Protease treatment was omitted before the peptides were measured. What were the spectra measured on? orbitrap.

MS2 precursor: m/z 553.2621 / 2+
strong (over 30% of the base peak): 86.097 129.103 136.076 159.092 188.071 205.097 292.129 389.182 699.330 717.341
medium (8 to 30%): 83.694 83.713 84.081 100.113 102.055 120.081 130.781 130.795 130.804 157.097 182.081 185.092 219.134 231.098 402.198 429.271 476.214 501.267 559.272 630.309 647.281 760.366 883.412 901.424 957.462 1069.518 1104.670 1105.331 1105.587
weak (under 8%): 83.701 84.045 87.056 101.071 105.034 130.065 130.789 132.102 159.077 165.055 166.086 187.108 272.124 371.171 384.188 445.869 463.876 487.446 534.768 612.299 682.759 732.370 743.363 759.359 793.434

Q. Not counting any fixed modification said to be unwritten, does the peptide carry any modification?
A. None.

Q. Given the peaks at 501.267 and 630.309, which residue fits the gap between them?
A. The distance between the peaks is 129.042, which fits the residue mass of glutamate (E), 129.043.

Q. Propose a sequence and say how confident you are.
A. ASKDVESPSW
ID confidence: 99%

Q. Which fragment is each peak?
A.
m/z 205.10: y1
m/z 292.13: y2
m/z 389.18: y3
m/z 476.21: y4
m/z 159.08: b2
m/z 402.20: b4
m/z 501.27: b5
m/z 630.31: b6
m/z 717.34: b7
m/z 901.42: b9
m/z 371.17: y3-H2O
m/z 384.19: b4-H2O
m/z 612.30: b6-H2O
m/z 699.33: b7-H2O
m/z 883.41: b9-H2O
m/z 272.12: int. SPS
m/z 84.05: imm E-H2O
m/z 84.08: imm K-NH3
m/z 102.06: imm E
m/z 159.09: imm W